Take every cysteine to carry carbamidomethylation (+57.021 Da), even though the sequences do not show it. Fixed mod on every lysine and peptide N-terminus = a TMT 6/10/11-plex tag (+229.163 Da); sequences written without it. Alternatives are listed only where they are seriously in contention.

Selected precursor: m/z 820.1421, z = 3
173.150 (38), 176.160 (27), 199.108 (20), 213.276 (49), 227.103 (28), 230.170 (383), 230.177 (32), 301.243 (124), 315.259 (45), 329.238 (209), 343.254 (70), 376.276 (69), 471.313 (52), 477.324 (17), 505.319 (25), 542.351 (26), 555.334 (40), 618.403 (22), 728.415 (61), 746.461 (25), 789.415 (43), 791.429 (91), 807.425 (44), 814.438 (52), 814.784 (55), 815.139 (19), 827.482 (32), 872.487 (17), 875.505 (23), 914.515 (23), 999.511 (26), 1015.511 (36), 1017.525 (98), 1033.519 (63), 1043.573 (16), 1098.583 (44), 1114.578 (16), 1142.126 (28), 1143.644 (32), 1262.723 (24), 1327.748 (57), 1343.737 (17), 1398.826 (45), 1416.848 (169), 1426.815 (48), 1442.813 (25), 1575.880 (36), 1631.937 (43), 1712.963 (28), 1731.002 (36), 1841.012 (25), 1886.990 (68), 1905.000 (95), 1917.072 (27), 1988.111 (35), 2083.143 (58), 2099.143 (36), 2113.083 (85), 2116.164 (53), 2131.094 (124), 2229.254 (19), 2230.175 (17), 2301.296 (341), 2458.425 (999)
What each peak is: 376.28 y1; 505.32 y2; 618.40 y3; 746.46 y4; 875.51 y5; 1416.85 y8; 1631.94 y10; 1731.00 y11; 1917.07 y13; 1988.11 y14; 2116.16 y15; 343.25 b1; 471.31 b2; 542.35 b3; 728.42 b5; 827.48 b6; 914.52 b7; 1712.96 b12; 1841.01 b13; 2083.14 b15; 1398.83 y8-H2O; 2099.14 y15-NH3; 315.26 a1; 2458.43 prec; 230.17 whole tag
Rank 1: IQAGEVSQPSKEQLEK
How sure: 0.99
Modified residues: only the fixed ones
Calculated monoisotopic mass: 2457.4047 Da
Share of listed intensity explained: 52%
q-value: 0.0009
Neutral mass: 2457.404 Da
Order taken from the database: G4-E5, P9-K11

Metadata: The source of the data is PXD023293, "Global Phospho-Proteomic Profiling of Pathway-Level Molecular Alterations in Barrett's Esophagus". This one is from Homo sapiens. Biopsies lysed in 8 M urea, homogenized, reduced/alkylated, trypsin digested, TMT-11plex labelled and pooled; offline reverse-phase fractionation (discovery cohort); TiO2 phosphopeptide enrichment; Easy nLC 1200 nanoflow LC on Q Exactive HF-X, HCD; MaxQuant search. Recorded for this sample: material: esophageal biopsy; multiplexed: Barrett's esophagus, paired adjacent normal and non-Barrett's control biopsies. Digest: trypsin. For these measurements the instrument was Q Exactive HF-X. Processing: isotope clusters collapsed and converted to charge 1; other peaks left as measured.